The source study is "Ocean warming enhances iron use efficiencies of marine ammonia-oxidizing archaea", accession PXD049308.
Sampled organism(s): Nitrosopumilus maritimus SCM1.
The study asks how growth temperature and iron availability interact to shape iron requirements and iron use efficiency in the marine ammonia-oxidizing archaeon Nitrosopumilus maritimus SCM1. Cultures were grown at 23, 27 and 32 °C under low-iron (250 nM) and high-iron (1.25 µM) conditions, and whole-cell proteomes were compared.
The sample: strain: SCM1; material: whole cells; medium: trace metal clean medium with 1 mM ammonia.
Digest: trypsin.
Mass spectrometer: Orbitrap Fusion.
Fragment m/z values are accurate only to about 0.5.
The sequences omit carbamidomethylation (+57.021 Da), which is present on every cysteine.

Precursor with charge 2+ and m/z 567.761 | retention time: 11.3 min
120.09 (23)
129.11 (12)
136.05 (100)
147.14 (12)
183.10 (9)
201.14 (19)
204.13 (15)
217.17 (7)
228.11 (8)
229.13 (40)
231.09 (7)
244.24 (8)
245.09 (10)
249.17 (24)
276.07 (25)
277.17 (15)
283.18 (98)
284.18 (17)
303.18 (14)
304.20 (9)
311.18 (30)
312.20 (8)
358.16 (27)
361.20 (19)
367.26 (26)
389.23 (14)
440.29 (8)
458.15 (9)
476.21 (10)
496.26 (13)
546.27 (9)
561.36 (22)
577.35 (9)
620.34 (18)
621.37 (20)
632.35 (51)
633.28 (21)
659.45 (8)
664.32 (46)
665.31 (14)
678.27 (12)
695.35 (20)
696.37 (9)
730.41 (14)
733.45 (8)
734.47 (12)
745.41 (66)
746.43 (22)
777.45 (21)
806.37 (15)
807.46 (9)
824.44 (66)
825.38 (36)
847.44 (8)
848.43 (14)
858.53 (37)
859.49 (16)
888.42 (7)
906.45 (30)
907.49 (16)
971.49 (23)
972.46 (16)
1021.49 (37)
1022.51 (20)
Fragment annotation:
m/z 120.09: imm(F)
m/z 129.11: y1-H2O
m/z 147.14: y1
m/z 204.13: y2
m/z 283.18: a2
m/z 311.18: b2
m/z 367.26: y3
m/z 440.29: b3
m/z 496.26: y4
m/z 621.37: b5-H2O
m/z 695.35: y6
m/z 696.37: y6 M+1
m/z 806.37: y7-H2O
m/z 807.46: y7-H2O M+1
m/z 824.44: y7
m/z 825.38: y7 M+1
m/z 971.49: y8
m/z 972.46: y8 M+1
Candidate peptides:
* YFEQAEYGK 99%
Modifications: none
Monoisotopic mass: 1133.5029 Da
Intensity explained: 32%
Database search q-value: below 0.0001
Taxon: Nitrosopumilus maritimus
Observed mass: 1133.507 Da